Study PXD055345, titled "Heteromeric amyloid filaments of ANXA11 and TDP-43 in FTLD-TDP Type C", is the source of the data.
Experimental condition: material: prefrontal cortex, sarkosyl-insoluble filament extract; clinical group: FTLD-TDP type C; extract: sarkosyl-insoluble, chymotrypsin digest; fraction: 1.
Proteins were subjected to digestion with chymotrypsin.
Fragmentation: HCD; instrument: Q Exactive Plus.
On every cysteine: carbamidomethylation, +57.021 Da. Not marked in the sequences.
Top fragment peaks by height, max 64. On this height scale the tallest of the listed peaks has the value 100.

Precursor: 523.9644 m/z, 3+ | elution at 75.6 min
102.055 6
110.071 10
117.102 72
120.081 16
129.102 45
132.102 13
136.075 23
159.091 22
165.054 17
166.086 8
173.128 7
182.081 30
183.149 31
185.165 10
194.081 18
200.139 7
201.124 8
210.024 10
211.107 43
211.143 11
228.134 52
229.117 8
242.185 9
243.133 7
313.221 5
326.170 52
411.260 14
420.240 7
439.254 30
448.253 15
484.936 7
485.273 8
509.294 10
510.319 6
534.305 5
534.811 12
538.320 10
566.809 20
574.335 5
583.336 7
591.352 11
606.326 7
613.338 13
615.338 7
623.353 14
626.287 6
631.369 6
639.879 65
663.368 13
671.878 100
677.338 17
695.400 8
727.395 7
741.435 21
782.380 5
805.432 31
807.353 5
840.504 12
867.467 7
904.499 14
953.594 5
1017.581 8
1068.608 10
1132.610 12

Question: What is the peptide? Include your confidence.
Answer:
1) VQPLDLVKNRM[+15.9949]QL: 99%

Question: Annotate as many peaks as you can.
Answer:
y(1) 132.102
a(2) 200.139
b(2)-NH3 211.107
b(2) 228.134
y(2)-NH3 243.133
internal PLD 326.170
internal PLDL 439.254
y(11)+++ 448.253
y(8)++ 509.294
y(9)-CH4SO++ 534.811
internal PLDLV 538.320
y(9)++ 566.809
y(10)-CH4SO++ 591.352
y(5)-CH4SO 613.338
y(10)++ 623.353
y(11)-CH4SO++ 639.879
y(11)-NH3++ 663.368
y(11)++ 671.878
y(5) 677.338
y(12)-NH3++ 727.395
y(6)-CH4SO 741.435
y(6) 805.432
y(7)-CH4SO 840.504
y(7) 904.499
y(8) 1017.581
y(9)-CH4SO 1068.608
y(9) 1132.610